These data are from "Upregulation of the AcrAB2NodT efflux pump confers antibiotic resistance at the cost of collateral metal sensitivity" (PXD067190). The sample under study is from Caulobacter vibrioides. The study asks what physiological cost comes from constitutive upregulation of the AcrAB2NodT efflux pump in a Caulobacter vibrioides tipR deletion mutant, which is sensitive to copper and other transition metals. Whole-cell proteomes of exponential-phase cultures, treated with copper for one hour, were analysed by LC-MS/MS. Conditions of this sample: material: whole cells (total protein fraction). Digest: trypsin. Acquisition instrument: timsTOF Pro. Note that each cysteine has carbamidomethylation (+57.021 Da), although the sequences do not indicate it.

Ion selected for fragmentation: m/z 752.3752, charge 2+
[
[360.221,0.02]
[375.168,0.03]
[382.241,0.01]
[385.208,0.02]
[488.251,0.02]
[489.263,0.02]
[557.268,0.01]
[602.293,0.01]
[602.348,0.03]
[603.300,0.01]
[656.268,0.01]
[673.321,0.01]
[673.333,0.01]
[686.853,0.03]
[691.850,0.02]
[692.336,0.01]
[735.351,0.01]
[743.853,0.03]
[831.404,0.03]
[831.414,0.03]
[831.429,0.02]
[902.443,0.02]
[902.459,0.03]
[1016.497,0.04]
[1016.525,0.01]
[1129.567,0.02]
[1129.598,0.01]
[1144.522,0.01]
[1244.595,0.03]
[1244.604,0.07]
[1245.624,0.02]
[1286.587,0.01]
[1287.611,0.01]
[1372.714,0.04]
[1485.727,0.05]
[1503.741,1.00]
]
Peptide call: MKDLNANDLEAAAK
Confidence: 0.50
Other candidates: MKDLNANDIEAAAK 0.50
Mass alone cannot separate the I and L versions.
Measured neutral mass: 1502.736 Da
Peak labels for the first candidate: 1503.74 -> p, 1244.60 -> y12, 1372.71 -> y13, 1016.50 -> y10, 831.41 -> y8, 686.85 -> y13²⁺, 602.35 -> y6, 902.46 -> y9, 375.17 -> b3, 743.85 -> p-NH3²⁺, 488.25 -> b4, 360.22 -> y4, 489.26 -> y5, 385.21 -> internal LEAA, 1129.57 -> y11, 673.33 -> b6, 602.29 -> b5, 1286.59 -> b12, 1144.52 -> b10